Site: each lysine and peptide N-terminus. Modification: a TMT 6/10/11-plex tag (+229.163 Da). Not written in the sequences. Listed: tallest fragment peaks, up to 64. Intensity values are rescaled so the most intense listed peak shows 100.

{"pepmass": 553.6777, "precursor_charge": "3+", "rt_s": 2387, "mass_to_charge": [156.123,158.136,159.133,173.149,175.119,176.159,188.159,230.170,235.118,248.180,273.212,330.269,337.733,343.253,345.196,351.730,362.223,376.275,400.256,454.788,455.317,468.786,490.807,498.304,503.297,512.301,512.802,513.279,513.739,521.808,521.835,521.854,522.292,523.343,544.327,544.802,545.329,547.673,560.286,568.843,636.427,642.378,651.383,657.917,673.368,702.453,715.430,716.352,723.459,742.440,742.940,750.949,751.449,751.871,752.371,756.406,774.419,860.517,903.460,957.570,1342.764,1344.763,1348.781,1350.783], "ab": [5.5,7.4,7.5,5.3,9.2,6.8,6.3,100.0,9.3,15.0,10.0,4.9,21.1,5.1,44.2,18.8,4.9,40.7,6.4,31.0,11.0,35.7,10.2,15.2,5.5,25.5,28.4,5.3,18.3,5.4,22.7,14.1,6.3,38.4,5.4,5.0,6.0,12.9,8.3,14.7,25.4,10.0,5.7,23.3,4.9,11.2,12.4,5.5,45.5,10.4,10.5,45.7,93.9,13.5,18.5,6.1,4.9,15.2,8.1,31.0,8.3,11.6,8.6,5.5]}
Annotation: y1 376.275, y2 523.343, y3 636.427, y4 723.459, y5 860.517, y6 957.570, y7++ 657.917, b1 345.196, b2 702.453, b2++ 351.730, b3++ 400.256, b4++ 468.786, b5++ 512.301, b6++ 568.843, b7++ 642.378, b5-H2O++ 503.297, parent-H2O+++ 547.673, tag ion 230.170, b5++ M+1 512.802
Rank 1: DKPHSLFK (confidence 99%)
Elemental formula: C69[13C]12H130N15[15N]3O18
Mass error: -0.7 ppm
Backbone bonds with an ion: 7 of 7
Measured neutral mass: 1658.011 Da

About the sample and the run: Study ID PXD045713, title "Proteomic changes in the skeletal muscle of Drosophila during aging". The sample comes from Drosophila melanogaster. Cleavage enzyme: trypsin. Fragmentation was carried out by HCD, with Orbitrap Fusion as the instrument.